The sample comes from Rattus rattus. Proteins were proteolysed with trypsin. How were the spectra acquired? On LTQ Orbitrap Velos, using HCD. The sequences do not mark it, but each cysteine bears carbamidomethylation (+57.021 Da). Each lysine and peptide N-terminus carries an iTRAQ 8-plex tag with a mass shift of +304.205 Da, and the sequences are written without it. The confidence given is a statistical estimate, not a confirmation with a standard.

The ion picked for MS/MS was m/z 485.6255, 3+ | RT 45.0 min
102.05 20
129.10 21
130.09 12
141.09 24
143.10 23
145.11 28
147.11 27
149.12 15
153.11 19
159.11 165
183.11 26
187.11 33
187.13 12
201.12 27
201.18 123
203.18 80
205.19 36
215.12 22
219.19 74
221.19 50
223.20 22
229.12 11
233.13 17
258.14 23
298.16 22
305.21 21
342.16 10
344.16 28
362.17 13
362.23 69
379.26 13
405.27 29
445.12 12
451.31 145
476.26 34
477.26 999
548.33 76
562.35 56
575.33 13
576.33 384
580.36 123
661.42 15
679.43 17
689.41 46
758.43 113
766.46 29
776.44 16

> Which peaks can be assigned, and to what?
y_1 451.31 | y_2 580.36 | y_3 679.43 | y_4 766.46 | b_1 362.23 | b_2 477.26 | b_3 576.33 | b_4 689.41 | b_5 776.44 | y_2-H2O 562.35 | y_3-H2O 661.42 | b_5-H2O 758.43 | a_3 548.33 | internal SV-CO 159.11 | internal IS-H2O 183.11 | internal SV 187.11 | internal IS 201.12 | internal VE 229.12 | imm E 102.05 | cleaved tag 305.21

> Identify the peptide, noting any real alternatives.
GDVISVEK (confidence 99%)

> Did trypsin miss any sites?
No.

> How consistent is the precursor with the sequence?
theoretical_mz=485.6273; error=-3.8 ppm.

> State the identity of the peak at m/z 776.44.
m/z 776.44 is identified as b_5, representing the first 5 residues (GDVIS), charge 1+.

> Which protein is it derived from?
Integrin-linked kinase-associated serine/threonine phosphatase 2C (Ilkap, Q9Z1Z6, Rattus norvegicus), residues 178 to 185.